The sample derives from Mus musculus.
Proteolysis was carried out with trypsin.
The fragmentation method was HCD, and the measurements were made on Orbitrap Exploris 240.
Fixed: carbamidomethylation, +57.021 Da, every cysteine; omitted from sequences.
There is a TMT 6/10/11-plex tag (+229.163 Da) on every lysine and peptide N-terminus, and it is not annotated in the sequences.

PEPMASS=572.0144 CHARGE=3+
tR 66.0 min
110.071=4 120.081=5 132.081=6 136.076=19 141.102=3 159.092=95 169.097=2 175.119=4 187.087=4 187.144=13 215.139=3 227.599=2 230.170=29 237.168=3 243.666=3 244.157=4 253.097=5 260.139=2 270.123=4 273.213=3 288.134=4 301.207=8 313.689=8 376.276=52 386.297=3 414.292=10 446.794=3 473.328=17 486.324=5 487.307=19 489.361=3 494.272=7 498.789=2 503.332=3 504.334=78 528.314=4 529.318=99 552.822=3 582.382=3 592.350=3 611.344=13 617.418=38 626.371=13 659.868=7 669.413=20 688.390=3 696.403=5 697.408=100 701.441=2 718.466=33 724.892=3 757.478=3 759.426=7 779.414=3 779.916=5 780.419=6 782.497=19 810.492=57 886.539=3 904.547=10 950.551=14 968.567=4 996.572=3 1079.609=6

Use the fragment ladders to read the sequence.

A precursor at m/z 572.0144 with charge 3+ means a neutral mass of 1713.021 Da.

The y-ion series, read from the C-terminus, with a start of 19.018 (water plus a proton):
y1 376.276: +357.258 = K(+229.16)
y2 504.334: +128.058 = Q
y3 617.418: +113.084 = L/I
y4 718.466: +101.048 = T
y5 904.547: +186.081 = W
From the final y ion to the whole peptide (MH+): 809.48 = an unassigned stretch

b-ion ladder, read starting at the N-terminus, from a single proton (1.007):
b1 301.207: +300.200 = A with the terminal +229.16
b2 414.292: +113.085 = L/I
b3 529.318: +115.026 = D
b4 626.371: +97.053 = P
b5 697.408: +71.037 = A
b6 810.492: +113.084 = L/I
b7 996.572: +186.080 = W

ALDPALWTIQK matches; calculated mass 1713.023 Da. The ladders do not distinguish L from I.

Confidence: almost certain
Peaks accounted for:
ion	m/z
internal PA-CO	141.102
imm. W	159.092
internal PA	169.097
internal TI-CO	187.144
internal TI	215.139
cleaved tag	230.170
y2-NH3^2+	244.157
internal WT-CO	260.139
internal WT-H2O	270.123
a1	273.213
internal WT	288.134
b1	301.207
y1	376.276
a2	386.297
b2	414.292
y2-H2O	486.324
y2-NH3	487.307
y2	504.334
b3	529.318
y3	617.418
b4	626.371
a5	669.413
b5	697.408
y4-NH3	701.441
y4	718.466
a6	782.497
b6	810.492
y5-H2O	886.539
y5	904.547
b7	996.572
b8-H2O	1079.609